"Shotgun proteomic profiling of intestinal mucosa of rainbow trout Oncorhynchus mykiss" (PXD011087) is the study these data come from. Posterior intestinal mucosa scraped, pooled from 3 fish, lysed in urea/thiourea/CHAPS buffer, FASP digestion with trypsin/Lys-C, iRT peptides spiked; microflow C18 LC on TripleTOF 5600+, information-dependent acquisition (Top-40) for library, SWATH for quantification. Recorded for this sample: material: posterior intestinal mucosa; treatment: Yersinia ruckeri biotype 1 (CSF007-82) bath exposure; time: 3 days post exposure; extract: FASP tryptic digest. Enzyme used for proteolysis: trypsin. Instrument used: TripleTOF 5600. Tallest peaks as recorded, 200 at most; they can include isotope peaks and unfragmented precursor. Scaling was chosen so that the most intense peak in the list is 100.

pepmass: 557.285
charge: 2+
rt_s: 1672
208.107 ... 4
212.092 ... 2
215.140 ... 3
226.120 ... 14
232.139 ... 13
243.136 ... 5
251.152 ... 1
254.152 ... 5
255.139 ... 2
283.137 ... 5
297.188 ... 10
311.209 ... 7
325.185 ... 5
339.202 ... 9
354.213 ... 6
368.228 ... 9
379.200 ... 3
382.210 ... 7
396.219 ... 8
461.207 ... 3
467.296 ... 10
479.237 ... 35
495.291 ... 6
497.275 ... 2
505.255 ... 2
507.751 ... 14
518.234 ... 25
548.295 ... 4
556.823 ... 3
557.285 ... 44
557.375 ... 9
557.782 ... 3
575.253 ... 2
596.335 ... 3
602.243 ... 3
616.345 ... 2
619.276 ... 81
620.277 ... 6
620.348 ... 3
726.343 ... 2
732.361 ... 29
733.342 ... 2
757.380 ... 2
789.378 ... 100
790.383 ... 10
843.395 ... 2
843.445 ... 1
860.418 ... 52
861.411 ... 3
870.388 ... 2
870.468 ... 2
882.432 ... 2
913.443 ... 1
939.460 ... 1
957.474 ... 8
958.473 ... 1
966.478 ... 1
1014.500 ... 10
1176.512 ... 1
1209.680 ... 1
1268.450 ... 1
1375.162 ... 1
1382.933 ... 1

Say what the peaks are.
215.140 (internal-IT), 232.139 (y2), 254.152 (b3), 283.137 (internal-GPAG), 325.185 (b4), 339.202 (internal-PAGI), 354.213 (a5), 382.210 (b5), 461.207 (y4), 467.296 (a6), 479.237 (y10^2), 495.291 (b6), 507.751 (y11^2), 518.234 (y5), 557.285 (p^2), 557.782 (p^2 M+1), 596.335 (b7), 602.243 (y6-17), 619.276 (y6), 620.277 (y6 M+1), 732.361 (y7), 789.378 (y8), 790.383 (y8 M+1), 843.395 (y9-17), 860.418 (y9), 882.432 (b10), 939.460 (b11), 957.474 (y10), 958.473 (y10 M+1), 1014.500 (y11)

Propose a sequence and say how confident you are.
{"VGPAGITGNDGR": "99%"}

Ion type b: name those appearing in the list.
b3, b4, b5, b6, b7, b10 and b11.

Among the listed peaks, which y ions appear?
y2, y4, y5, y6, y7, y8, y9, y10 and y11.